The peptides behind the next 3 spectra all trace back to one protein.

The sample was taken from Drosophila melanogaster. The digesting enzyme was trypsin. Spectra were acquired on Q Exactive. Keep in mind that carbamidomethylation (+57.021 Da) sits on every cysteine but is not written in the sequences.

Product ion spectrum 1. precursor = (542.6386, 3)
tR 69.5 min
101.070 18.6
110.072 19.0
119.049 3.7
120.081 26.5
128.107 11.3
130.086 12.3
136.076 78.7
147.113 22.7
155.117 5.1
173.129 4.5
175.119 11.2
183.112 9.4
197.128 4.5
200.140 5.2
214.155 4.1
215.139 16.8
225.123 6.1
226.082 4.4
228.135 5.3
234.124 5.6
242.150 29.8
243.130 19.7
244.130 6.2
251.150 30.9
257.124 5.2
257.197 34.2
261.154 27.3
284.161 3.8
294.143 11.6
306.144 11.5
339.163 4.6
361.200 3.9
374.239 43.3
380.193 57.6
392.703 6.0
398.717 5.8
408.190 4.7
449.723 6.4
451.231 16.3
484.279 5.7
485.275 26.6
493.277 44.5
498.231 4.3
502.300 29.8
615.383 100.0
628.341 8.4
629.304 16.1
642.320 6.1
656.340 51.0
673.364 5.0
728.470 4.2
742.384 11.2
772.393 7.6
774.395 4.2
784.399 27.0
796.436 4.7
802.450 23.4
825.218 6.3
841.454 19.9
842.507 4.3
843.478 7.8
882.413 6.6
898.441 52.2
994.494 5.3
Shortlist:
  IHELYQNILQLNK: confident, 99%
Peak labels:
101.070: imm. Q
110.072: imm. H
130.086: y1-NH3
136.076: imm. Y
147.113: y1
200.140: int. NI-CO
214.155: int. LQ-CO
228.135: int. NI
242.150: int. LQ
244.130: y2-NH3
251.150: b2
261.154: y2
374.239: y3
380.193: b3
392.703: b6^2
449.723: b7^2
485.275: y4-NH3
493.277: b4
502.300: y4
615.383: y5
628.341: a5
656.340: b5
728.470: y6
784.399: b6
842.507: y7
898.441: b7
994.494: b8-NH3

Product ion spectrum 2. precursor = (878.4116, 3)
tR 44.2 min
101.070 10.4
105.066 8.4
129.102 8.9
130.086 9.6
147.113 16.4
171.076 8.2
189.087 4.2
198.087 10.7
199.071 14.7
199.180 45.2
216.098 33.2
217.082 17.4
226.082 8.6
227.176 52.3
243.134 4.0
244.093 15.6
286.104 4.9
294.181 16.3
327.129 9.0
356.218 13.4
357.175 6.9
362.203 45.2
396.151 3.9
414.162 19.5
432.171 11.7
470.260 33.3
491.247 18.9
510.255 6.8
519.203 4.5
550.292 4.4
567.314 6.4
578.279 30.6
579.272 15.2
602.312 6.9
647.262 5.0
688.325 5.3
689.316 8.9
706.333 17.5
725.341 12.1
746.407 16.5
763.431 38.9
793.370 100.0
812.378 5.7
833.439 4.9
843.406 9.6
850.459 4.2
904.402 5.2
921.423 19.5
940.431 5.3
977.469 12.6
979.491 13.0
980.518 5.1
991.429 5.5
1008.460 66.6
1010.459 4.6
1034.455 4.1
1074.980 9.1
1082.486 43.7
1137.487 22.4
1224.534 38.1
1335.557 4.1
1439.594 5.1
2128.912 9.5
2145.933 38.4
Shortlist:
  LLENPPVSESQSQSESQSQSESQK: confident, 99%
Peak labels:
101.070: imm. Q
129.102: y1-H2O
130.086: y1-NH3
147.113: y1
189.087: int. SE-CO
198.087: int. SQ-H2O
199.071: int. SE-H2O
199.180: a2
216.098: int. SQ
217.082: int. SE
226.082: int. EN-H2O
227.176: b2
243.134: int. LE
244.093: int. EN
294.181: int. PPV
356.218: b3
357.175: int. LEN
362.203: y3
432.171: int. SESQ
470.260: b4
491.247: y4
510.255: int. PPVSE
550.292: b5-NH3
567.314: b5
578.279: y5
688.325: y6-H2O
689.316: y6-NH3
706.333: y6
746.407: b7-NH3
763.431: b7
793.370: y7
833.439: b8-NH3
850.459: b8
904.402: y8-NH3
921.423: y8
991.429: y9-NH3
1008.460: y9
1082.486: y20^2
1224.534: y11
1335.557: y12-NH3
2145.933: y20-H2O

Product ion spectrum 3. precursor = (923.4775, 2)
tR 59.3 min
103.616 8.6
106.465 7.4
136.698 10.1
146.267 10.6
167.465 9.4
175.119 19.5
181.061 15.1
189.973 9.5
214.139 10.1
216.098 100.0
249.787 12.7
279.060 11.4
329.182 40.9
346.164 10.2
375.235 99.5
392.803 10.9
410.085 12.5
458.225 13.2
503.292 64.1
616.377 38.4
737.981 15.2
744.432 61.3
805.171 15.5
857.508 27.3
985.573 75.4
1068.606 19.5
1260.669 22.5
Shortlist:
  SQLEQQM[+15.9949]QLQLQSLR: confident, 99%
Peak labels:
175.119: y1
216.098: b2
329.182: b3
375.235: y3
458.225: b4
503.292: y4
616.377: y5
744.432: y6
857.508: y7
985.573: y8
1260.669: y10

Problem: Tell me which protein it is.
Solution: Accessory gland protein Acp36DE (Acp36DE, Q9V3R1).

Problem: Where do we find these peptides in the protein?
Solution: LLENPPVSESQSQSESQSQSESQK (223-246), SQLEQQMQLQLQSLR (395-409), IHELYQNILQLNK (585-597).

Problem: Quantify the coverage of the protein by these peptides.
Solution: Coverage by residue: 52 of 912 (6%).